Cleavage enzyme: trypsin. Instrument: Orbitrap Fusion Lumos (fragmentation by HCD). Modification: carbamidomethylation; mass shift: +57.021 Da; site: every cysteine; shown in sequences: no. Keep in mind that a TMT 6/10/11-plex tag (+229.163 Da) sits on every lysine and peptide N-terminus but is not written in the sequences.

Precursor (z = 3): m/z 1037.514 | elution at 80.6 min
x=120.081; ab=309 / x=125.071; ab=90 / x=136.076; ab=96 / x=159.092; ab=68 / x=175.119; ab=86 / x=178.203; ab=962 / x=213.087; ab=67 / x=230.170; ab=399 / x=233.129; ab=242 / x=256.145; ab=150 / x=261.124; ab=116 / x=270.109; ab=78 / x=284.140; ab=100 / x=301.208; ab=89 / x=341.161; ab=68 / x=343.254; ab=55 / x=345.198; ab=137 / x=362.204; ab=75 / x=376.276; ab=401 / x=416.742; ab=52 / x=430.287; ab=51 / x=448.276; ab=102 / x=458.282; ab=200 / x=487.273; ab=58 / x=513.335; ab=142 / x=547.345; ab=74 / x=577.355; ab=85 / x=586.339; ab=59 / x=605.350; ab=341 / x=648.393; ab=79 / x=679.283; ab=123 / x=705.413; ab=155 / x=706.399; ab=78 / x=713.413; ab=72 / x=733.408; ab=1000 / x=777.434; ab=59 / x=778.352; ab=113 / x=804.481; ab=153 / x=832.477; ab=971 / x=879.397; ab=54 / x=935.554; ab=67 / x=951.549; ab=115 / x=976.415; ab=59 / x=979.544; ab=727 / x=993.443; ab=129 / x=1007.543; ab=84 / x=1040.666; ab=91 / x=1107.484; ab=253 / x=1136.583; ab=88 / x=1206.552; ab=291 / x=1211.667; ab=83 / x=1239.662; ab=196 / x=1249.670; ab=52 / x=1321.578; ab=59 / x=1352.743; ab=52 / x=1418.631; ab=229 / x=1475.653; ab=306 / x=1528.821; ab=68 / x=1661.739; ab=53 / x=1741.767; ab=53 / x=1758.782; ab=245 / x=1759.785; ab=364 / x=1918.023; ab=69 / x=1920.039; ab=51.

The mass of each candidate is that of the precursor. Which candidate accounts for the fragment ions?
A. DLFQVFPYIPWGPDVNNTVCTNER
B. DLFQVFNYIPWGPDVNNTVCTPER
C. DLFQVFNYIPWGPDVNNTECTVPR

A = DLFQVFPYIPWGPDVNNTVCTNER. In terms of matched b and y ions, the counts are 20 for A, 8 for B and 8 for C.

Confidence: near certain
Matched peaks: immonium F = 120.081, immonium Y = 136.076, immonium W = 159.092, y1 = 175.119, int. PD = 213.087, intact tag = 230.170, int. PY-CO = 233.129, int. PW-CO = 256.145, int. PY = 261.124, int. GPD = 270.109, int. PW = 284.140, int. PWG = 341.161, b1 = 345.198, a2 = 430.287, b2 = 458.282, a3 = 577.355, b3 = 605.350, y5 = 679.283, a4 = 705.413, b4 = 733.408, y6 = 778.352, a5 = 804.481, b5 = 832.477, y7 = 879.397, a6 = 951.549, y8-NH3 = 976.415, b6 = 979.544, y8 = 993.443, y9 = 1107.484, y10 = 1206.552, a8 = 1211.667, b8 = 1239.662, y11 = 1321.578, b9 = 1352.743, y12 = 1418.631, y13 = 1475.653, y14 = 1661.739, y15-NH3 = 1741.767, y15 = 1758.782, y15 M+1 = 1759.785